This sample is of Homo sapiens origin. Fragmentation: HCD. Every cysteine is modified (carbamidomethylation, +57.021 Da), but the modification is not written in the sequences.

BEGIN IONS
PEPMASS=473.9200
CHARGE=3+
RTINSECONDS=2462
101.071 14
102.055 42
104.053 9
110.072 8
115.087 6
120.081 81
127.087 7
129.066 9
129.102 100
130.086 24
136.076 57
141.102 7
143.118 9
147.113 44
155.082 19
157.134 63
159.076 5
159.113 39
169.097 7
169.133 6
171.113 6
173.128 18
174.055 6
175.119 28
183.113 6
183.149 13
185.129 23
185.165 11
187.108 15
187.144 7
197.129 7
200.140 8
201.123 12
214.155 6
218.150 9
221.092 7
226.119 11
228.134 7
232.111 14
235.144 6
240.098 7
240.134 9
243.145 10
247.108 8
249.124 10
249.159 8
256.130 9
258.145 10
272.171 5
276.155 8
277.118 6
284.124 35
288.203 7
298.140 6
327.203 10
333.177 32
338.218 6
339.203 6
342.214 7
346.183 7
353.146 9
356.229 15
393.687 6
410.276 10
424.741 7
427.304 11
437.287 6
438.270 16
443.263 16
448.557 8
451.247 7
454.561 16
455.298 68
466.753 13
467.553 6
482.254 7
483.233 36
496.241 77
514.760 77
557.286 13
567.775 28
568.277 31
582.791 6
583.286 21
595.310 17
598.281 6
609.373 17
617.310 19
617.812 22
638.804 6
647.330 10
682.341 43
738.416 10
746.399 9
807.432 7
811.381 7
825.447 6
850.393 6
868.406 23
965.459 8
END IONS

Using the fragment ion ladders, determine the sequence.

Precursor m/z = 473.9200, charge = 3+, neutral mass = 1418.738 Da.

y ladder (C-terminus first), start = water + proton (19.018):
y1 147.113: +128.095 = K
y2 276.155: +129.042 = E
y3 333.177: +57.022 = G
y4 496.241: +163.064 = Y
y5 595.310: +99.069 = V
y6 682.341: +87.031 = S
y7 811.381: +129.040 = E
y8 868.406: +57.025 = G
y9 965.459: +97.053 = P
MH+ exceeds the last y ion by 454.29, corresponding to a gap (residues unknown)

The b ladder begins at 1.007 (a proton) and is read from the N-terminus:
b2 243.145: +242.138 = a gap that fits E + L/I, or K + N (order open)
b3 356.229: +113.084 = L/I
b4 455.298: +99.069 = V
b6 609.373: +154.075 = a gap that fits G + P (order open)
b7 738.416: +129.043 = E
b8 825.447: +87.031 = S

Result: [gap 242.138]LVPGESVYGEK, incomplete where a mass is shown. I and L are not distinguished.

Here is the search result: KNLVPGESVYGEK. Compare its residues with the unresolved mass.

The gap of 242.138 is KN, calculated 242.138.
Whole peptide: calculated 1418.741 Da, measured 1418.738.

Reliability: 0.99
Interpreted peaks:
147.113 y1 +K
276.155 y2 +E
333.177 y3 +G
496.241 y4 +Y
595.310 y5 +V
682.341 y6 +S
811.381 y7 +E
868.406 y8 +G
965.459 y9 +P
483.233 y9^2+
243.145 b2 +KN
356.229 b3 +L
455.298 b4 +V
609.373 b6 +PG
738.416 b7 +E
825.447 b8 +S
129.102 y1-H2O
130.086 y1-NH3
258.145 y2-H2O
850.393 y8-H2O
226.119 b2-NH3
338.218 b3-H2O
339.203 b3-NH3
437.287 b4-H2O
438.270 b4-NH3
807.432 b8-H2O
427.304 a4
284.124 internal PGE
327.203 internal NLV
102.055 imm E
136.076 imm Y